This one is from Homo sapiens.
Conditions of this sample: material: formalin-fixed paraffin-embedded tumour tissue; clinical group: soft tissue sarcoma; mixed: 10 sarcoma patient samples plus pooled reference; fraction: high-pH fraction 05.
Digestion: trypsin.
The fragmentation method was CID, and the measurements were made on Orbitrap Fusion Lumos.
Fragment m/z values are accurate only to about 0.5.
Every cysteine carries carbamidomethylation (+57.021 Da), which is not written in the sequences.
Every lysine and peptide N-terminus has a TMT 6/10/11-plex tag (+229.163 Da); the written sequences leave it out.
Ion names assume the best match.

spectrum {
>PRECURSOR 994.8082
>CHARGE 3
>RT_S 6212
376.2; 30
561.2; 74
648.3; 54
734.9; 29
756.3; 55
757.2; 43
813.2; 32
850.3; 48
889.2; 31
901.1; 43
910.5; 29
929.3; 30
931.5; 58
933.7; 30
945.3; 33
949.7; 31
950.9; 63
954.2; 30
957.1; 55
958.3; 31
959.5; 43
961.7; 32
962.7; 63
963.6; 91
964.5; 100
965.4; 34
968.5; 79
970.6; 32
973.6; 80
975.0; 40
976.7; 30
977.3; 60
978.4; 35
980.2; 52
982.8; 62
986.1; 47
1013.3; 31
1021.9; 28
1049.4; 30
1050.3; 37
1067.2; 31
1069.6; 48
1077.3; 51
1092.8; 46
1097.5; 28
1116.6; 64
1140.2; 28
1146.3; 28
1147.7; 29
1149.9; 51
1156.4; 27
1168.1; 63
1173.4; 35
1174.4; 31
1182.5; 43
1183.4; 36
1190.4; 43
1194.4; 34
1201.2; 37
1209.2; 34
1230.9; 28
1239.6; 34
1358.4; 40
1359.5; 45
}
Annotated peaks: 561.2 -> y4, 648.3 -> y5, 756.3 -> b12(2+), 813.2 -> b13(2+), 850.3 -> y7, 901.1 -> y16(2+), 976.7 -> b16-18(2+), 1013.3 -> y8, 1021.9 -> y18-18(2+), 1067.2 -> b17(2+), 1069.6 -> b7, 1156.4 -> y9-17 or y20(2+), 1168.1 -> b19(2+), 1173.4 -> y9, 1174.4 -> y9 iso1, 1239.6 -> b9, 1358.4 -> y11
Likeliest peptide: LDLTYSFLGSQGIGQCYDSSPCER
Posterior probability: 0.90
Close rivals: none in contention
Chemical formula: C125[13C]4H197N32[15N]O44S2 | Calculated mass: 2981.3738 Da | Mass error: +9.7 ppm | Explained intensity: 25% | Protein match: Basement membrane-specific heparan sulfate proteoglycan core protein (HSPG2, P98160) | Protein positions: 4087-4110 | Protein's organism: Homo sapiens | Measured neutral mass: 2981.403 Da